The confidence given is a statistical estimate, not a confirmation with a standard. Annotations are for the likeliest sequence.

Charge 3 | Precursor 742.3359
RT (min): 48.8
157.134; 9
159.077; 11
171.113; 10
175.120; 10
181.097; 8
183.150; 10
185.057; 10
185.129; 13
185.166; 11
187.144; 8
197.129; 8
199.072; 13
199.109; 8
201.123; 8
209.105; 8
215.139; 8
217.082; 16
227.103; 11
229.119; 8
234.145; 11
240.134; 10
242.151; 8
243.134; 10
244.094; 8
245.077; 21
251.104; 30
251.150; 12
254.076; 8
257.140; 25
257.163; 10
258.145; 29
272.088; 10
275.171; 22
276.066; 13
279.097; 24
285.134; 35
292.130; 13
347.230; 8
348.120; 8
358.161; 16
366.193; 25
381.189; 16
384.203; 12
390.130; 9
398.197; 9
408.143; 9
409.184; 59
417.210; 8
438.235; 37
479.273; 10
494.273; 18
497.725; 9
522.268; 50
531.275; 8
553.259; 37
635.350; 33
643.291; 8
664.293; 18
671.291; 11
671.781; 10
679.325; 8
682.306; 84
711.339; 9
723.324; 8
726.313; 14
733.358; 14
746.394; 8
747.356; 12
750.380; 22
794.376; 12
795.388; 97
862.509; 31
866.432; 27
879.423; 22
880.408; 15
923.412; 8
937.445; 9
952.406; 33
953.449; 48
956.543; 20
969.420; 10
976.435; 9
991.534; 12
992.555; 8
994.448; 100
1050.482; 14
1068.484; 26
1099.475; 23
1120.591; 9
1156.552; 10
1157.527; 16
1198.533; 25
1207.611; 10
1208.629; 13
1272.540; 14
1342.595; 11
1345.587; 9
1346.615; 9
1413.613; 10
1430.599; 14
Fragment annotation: {"275.171": "y2", "438.235": "y3", "553.259": "y4", "682.306": "y5", "795.388": "y6", "398.197": "y6++", "866.432": "y7", "953.449": "y8", "1068.484": "y9", "409.184": "b4", "522.268": "b5", "635.350": "b6", "750.380": "b7", "879.423": "b8", "994.448": "b9", "497.725": "b9++", "1157.527": "b10", "1272.540": "b11", "1430.599": "b13", "258.145": "y2-NH3", "664.293": "y5-H2O", "1050.482": "y9-H2O", "976.435": "b9-H2O", "671.291": "b12-H2O++", "381.189": "a4", "494.273": "a5", "157.134": "internal AI-CO", "159.077": "internal SA", "185.129": "internal AI", "201.123": "internal LD-CO", "209.105": "internal AH", "215.139": "internal IE-CO", "217.082": "internal DE-CO", "229.119": "internal LD", "243.134": "internal IE", "245.077": "internal DE", "251.104": "internal DY-CO", "251.150": "internal HI", "279.097": "internal DY", "292.130": "internal YQ", "358.161": "internal LDE", "390.130": "internal EDY-H2O", "408.143": "internal EDY"}
Candidate sequences:
* AEAHILDEDYDSAIEDYQK [0.99]
PTMs: none | Calculated monoisotopic mass: 2223.9808 Da | Precursor error: +2.3 ppm | Intensity explained: 60% | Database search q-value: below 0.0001

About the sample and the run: Proteolysis: trypsin. The experiment used HCD for fragmentation.